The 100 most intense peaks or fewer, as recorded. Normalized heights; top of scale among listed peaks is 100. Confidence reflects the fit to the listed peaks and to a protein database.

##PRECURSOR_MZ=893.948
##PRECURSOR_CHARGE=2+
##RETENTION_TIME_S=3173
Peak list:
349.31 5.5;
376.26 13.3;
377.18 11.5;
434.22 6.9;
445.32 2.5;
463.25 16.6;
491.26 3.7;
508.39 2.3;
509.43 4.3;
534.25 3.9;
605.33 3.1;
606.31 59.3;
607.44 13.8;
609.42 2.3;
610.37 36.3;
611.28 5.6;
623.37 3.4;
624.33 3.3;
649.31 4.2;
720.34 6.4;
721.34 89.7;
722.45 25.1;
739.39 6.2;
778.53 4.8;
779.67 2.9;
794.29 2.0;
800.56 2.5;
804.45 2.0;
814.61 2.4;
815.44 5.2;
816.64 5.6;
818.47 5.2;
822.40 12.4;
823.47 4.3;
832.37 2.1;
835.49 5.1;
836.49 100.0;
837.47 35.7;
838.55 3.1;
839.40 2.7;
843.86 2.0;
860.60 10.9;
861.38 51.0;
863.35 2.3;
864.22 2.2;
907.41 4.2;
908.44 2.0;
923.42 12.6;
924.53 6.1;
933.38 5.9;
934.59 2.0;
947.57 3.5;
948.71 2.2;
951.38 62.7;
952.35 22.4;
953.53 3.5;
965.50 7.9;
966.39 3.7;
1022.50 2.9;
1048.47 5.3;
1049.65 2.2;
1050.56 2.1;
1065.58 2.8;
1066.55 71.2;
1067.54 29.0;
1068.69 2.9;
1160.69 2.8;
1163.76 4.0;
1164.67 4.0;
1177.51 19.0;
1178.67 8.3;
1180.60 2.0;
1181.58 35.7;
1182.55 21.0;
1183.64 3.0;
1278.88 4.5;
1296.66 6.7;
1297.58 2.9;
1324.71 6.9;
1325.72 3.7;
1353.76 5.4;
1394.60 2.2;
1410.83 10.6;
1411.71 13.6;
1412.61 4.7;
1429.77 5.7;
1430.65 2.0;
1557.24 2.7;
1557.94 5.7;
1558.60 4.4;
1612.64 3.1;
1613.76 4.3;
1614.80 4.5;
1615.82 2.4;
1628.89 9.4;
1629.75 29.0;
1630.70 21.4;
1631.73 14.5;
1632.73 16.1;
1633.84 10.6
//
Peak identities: 349.31: a1, 376.26: y1, 434.22: b2, 445.32: y2-H2O, 463.25: y2 or a3, 491.26: b3, 606.31: b4, 607.44: b4 iso1, 610.37: y3, 611.28: y3 iso1, 721.34: b5, 722.45: b5 iso1, 739.39: y4, 804.45: b6-H2O, 818.47: y5-H2O, 822.40: b6, 823.47: b6 iso1, 836.49: y5, 837.47: y5 iso1, 923.42: a7, 933.38: b7-H2O, 947.57: y6-H2O, 948.71: y6-H2O iso1, 951.38: b7, 952.35: b7 iso1, 965.50: y6, 966.39: y6 iso1, 1048.47: b8, 1049.65: b8 iso1, 1066.55: y7, 1067.54: y7 iso1, 1177.51: b9, 1178.67: b9 iso1, 1181.58: y8, 1182.55: y8 iso1, 1324.71: b10, 1325.72: b10 iso1, 1353.76: y10, 1410.83: y11, 1411.71: b11, 1412.61: b11 iso1
Proposed sequence: (+229.16)-FGGDDTEPEFSK(+229.16) - very high, 99%
Modified residues: a TMT 6/10/11-plex tag on the N-terminus and a TMT 6/10/11-plex tag on K12
Calculated monoisotopic mass: 1785.8827 Da
Intensity explained: 70%
From protein: Uncharacterized protein (PECAL_4P06870, A0A8J2SIP7)
Taxon: Pelagomonas calceolata

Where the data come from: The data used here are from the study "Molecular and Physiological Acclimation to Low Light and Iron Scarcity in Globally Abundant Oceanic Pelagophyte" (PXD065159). Sample: Pelagomonas calceolata. The sample: strain: CCMP1756; material: cells; medium: Aquil synthetic seawater; mixed conditions: iron replete, deplete and resupply at high and low light, day and night, plus pooled reference; fraction: 4. Peptides were generated by digestion with trypsin. How were the spectra acquired? On LTQ Orbitrap Velos, using CID. Fragments were measured at unit resolution, so match them within 0.5 m/z.